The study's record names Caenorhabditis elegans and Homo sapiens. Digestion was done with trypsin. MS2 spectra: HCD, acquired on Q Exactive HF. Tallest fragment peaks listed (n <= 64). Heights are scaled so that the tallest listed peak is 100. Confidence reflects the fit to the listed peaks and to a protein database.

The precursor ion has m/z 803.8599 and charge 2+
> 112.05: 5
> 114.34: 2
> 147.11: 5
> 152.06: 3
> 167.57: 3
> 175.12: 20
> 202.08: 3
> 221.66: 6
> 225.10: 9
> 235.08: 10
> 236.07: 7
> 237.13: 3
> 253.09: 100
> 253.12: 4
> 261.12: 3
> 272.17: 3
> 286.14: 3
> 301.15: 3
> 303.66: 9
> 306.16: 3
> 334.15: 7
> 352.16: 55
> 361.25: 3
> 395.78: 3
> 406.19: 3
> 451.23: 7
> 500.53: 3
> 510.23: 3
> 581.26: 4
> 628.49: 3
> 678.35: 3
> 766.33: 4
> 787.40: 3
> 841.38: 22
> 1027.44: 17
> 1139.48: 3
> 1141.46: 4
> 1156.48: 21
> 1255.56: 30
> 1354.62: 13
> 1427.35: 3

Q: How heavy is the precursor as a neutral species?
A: Neutral mass: 1605.705 Da; formula: (m/z − 1.00728) × 2.

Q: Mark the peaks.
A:
m/z 175.12: y1+ +R
m/z 510.23: y4+ +GYD
m/z 581.26: y5+ +A
m/z 841.38: y7+ +PY
m/z 1027.44: y9+ +GE
m/z 1156.48: y10+ +E
m/z 1255.56: y11+ +V
m/z 1354.62: y12+ +V
m/z 253.09: b2+ +DH
m/z 352.16: b3+ +V
m/z 451.23: b4+ +V
m/z 766.33: b7+ +EGE
m/z 235.08: b2-H2O+
m/z 334.15: b3-H2O+
m/z 225.10: a2+
m/z 237.13: internal-HV
m/z 261.12: internal-PY

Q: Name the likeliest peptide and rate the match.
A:
  DHVVEGEPYAGYDR (very high)

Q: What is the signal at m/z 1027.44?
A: Peak m/z 1027.44 -> y9+: the last 9 residues (GEPYAGYDR), charge 1+.

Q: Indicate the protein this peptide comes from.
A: Glycosaminoglycan xylosylkinase (FAM20B, O75063, Homo sapiens), residues 130 to 143.

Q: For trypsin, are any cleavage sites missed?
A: Missed cleavages: none.

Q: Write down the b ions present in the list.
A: b2, b3, b4 and b7.